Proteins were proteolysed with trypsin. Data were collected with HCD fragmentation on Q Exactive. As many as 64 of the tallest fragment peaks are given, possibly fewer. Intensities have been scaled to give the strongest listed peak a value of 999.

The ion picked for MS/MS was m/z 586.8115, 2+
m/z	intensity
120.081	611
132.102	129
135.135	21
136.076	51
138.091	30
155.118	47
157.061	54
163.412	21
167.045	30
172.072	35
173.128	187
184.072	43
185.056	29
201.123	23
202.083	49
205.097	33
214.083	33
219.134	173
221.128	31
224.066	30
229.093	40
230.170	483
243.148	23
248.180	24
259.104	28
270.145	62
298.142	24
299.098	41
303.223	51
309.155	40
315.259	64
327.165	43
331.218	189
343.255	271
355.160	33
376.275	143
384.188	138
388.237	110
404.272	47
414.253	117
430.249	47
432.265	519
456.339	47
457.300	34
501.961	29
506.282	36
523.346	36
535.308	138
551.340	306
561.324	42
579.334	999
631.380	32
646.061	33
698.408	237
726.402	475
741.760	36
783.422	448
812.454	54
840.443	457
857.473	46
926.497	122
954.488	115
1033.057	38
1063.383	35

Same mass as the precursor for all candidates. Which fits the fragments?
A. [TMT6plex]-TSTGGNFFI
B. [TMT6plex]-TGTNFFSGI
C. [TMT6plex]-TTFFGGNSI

Choose C, [TMT6plex]-TTFFGGNSI. How many b and y ions match? 2 for A, 3 for B and 9 for C.

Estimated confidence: 99%
Peak labels:
- 120.081: imm F
- 132.102: y1+
- 172.072: internal-GN
- 184.072: internal-NS-H2O
- 201.123: y2-H2O+
- 202.083: internal-NS
- 205.097: internal-FG
- 219.134: y2+
- 229.093: internal-GGN
- 230.170: intact tag
- 259.104: internal-GNS
- 303.223: a1+
- 331.218: b1+
- 404.272: a2+
- 414.253: b2-H2O+
- 432.265: b2+
- 551.340: a3+
- 561.324: b3-H2O+
- 579.334: b3+
- 698.408: a4+
- 726.402: b4+
- 783.422: b5+
- 812.454: a6+
- 840.443: b6+
- 926.497: a7+
- 954.488: b7+